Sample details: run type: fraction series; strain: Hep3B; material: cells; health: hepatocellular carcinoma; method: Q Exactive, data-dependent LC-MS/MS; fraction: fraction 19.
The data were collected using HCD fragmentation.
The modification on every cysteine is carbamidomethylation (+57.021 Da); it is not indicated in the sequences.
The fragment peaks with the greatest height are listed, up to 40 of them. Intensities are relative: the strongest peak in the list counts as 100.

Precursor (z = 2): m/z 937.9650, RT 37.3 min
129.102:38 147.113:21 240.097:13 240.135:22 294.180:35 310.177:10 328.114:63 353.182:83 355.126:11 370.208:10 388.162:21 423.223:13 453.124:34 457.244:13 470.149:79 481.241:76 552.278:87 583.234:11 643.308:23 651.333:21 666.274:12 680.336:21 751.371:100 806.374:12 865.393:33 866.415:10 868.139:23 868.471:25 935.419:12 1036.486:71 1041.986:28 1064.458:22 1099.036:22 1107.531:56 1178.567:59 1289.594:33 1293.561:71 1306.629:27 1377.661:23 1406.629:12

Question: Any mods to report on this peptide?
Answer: No reportable modification.

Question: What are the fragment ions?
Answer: 294.180 y2, 423.223 y3, 651.333 y5, 1036.486 y9, 1107.531 y10, 1178.567 y11, 1306.629 y12, 1377.661 y13, 370.208 b3, 1289.594 y12-NH3, 353.182 b3-NH3, 481.241 b4-NH3, 552.278 b5-NH3, 680.336 b6-NH3, 751.371 b7-NH3

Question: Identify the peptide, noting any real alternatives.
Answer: QLQQAQAAGAEQEVEKF
Est. probability: 99%

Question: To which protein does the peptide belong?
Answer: Flap endonuclease 1 (FEN1, P39748), residues 110 to 126.

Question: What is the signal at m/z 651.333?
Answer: You are looking at y5 at m/z 651.333, which corresponds to the last 5 residues (EVEKF), charge 1+.

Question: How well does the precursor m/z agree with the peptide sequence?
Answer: From the calculated m/z, 937.9658, an error of -0.8 ppm follows.

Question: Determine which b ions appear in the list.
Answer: b3.